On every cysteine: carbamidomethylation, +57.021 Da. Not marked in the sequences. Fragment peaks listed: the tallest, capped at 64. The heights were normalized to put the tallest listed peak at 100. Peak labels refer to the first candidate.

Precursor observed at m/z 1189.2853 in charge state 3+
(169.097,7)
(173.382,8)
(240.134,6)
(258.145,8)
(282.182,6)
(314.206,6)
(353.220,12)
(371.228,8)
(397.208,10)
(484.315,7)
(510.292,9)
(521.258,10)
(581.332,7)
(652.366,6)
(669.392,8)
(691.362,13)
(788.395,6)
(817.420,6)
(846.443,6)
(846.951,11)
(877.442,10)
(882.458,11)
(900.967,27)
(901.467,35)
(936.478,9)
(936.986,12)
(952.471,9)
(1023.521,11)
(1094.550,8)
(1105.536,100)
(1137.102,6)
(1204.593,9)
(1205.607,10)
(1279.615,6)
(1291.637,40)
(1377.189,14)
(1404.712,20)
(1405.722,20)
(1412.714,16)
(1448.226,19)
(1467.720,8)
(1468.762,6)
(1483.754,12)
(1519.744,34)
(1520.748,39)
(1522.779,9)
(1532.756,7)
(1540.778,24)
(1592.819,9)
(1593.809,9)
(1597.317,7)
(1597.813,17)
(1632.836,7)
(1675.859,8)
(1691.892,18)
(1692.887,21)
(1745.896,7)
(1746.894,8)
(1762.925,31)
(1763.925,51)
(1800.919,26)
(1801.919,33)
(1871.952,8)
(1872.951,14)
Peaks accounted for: no ion series assigned
Proposed peptide: no peptide assigned

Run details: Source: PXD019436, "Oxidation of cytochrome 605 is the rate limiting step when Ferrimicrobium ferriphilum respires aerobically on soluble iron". This one is from Ferrimicrobium acidiphilum DSM 19497. The sample: strain: DSM 19497; material: cells. Digestion was done with trypsin. Fragmentation by HCD; spectra measured on Orbitrap Fusion.